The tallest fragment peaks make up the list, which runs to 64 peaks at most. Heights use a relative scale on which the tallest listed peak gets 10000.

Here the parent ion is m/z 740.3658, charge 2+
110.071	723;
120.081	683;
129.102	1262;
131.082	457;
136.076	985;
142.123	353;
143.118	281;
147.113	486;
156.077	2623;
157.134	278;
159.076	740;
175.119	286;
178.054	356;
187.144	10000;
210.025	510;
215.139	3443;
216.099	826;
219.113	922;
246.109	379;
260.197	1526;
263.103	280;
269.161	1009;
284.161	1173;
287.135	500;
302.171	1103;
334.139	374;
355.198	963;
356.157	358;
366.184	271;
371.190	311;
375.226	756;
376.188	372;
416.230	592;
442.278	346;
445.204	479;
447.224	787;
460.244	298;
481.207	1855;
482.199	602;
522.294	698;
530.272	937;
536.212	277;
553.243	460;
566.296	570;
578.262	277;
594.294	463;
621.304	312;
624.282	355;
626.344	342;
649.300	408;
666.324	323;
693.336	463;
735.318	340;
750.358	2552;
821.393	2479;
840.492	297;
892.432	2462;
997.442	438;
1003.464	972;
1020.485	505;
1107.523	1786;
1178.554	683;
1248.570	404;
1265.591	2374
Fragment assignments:
a2: 187.144
b2: 215.139
y1: 156.077
y6: 750.358
y7: 821.393
y8: 892.432
y12: 1265.591
y10: 1107.523
b3-H2O: 284.161
b3: 302.171
y2: 269.161
imm Y: 136.076
y9-NH3: 1003.464
b4-H2O: 355.198
y4: 530.272
int. SQ: 216.099
int. SA: 159.076
imm H: 110.071
imm F: 120.081
y11: 1178.554
y3: 416.230
y9: 1020.485
int. ASQ: 287.135
y5: 693.336
int. SA-CO: 131.082
y12-NH3: 1248.570
int. SAS: 246.109
b5: 460.244
Best candidate: TISASQAAGYNFIH [0.99]
Chemical formula: C66H98N18O21 | Calculated monoisotopic mass: 1478.7154 Da | Intensity explained: 69% | Cleavages seen: 12 of 13 | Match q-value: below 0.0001 | Protein match: Staphylococcal secretory antigen ssaA2 (ssaA2, Q99RX4) | Species: Staphylococcus aureus | Observed mass: 1478.717 Da

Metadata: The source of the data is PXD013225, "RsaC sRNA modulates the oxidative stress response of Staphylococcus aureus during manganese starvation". Species of origin: Staphylococcus aureus. Digestion enzyme: trypsin.